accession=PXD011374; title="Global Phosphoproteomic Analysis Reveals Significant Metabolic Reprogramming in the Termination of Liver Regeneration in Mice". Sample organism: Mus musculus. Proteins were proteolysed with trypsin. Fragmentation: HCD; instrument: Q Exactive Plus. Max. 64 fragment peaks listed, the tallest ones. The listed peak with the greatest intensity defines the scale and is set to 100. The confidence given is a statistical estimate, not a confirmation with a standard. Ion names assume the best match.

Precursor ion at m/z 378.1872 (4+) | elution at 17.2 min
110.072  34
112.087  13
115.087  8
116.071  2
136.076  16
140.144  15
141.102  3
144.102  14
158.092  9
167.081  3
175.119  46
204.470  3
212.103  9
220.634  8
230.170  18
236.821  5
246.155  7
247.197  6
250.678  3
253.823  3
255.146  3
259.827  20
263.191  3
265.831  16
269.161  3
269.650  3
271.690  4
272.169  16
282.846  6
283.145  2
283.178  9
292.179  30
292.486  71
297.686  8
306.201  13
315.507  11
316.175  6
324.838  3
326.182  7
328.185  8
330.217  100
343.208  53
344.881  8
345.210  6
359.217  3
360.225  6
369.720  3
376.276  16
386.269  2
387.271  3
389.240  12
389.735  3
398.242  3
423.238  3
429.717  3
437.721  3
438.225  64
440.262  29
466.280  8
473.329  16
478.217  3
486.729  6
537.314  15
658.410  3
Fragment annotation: 175.119 -> y1; 246.155 -> y2; 343.208 -> y3; 440.262 -> y4; 220.634 -> y4^2; 537.314 -> y5; 269.161 -> y5^2; 386.269 -> b1; 271.690 -> b2^2; 158.092 -> y1-NH3; 326.182 -> y3-NH3; 423.238 -> y4-NH3; 306.201 -> b3-H3PO4^2; 438.225 -> b5-H3PO4^2; 112.087 -> imm. R-NH3; 230.170 -> cleaved tag
Leading candidate: (+229.16)-RRS(+79.97)PS(+79.97)PPPAR (firm)
Mods: a TMT 6/10/11-plex tag on the N-terminus, phosphorylation on S3 and phosphorylation on S5
Molecular formula: C55[13C]4H103N20[15N]O21P2
Monoisotopic mass: 1508.7217 Da
Precursor error: -1.3 ppm
Source protein: Serine/arginine repetitive matrix protein 1 (Srrm1, Q52KI8)
Organism: Mus musculus
Precursor neutral mass: 1508.720 Da